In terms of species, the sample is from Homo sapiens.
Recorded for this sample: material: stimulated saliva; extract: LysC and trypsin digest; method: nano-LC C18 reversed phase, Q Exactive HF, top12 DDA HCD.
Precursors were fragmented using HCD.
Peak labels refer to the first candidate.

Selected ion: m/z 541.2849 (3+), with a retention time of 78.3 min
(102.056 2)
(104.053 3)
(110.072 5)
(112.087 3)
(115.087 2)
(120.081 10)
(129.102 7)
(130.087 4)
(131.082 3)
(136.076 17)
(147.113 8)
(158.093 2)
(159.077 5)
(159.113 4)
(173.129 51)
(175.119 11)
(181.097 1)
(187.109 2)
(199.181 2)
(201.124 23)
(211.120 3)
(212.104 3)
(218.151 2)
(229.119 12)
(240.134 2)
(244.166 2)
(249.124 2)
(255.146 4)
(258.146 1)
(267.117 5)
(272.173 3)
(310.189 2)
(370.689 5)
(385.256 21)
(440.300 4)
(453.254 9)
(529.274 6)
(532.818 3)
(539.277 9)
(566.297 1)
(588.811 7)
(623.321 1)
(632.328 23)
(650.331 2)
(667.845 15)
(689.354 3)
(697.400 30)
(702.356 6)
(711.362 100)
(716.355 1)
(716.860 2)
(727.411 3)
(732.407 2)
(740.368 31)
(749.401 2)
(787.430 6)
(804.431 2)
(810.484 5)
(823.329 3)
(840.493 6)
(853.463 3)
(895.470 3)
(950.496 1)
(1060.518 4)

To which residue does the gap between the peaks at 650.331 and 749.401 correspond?
A gap of 99.070 fits valine (V), residue mass 99.068.

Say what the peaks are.
m/z 175.12: y1 +R
m/z 650.33: y5
m/z 749.40: y6 +V
m/z 453.25: y7++ +R
m/z 539.28: y9++ +GD
m/z 588.81: y10++ +V
m/z 632.33: y11++ +S
m/z 667.85: y12++ +A
m/z 711.36: y13++ +S
m/z 201.12: b2 +SL
m/z 158.09: y1-NH3
m/z 1060.52: y9-NH3
m/z 623.32: y11-H2O++
m/z 702.36: y13-H2O++
m/z 173.13: a2
m/z 131.08: internal SA-CO
m/z 159.08: internal SA
m/z 159.11: internal SV-CO
m/z 187.11: internal SV
m/z 240.13: internal ASV-H2O
m/z 258.15: internal ASV
m/z 112.09: immonium R-NH3

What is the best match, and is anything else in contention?
SLSASVGDRVTITC(+57.02)R
Confidence in the match: very strong

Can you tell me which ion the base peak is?
The peak at m/z 711.362 comes from y13++, that is, the last 13 residues (SASVGDRVTITCR), charge 2+.

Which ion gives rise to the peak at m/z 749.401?
At m/z 749.401: y6, corresponding to the last 6 residues (VTITCR), charge 1+.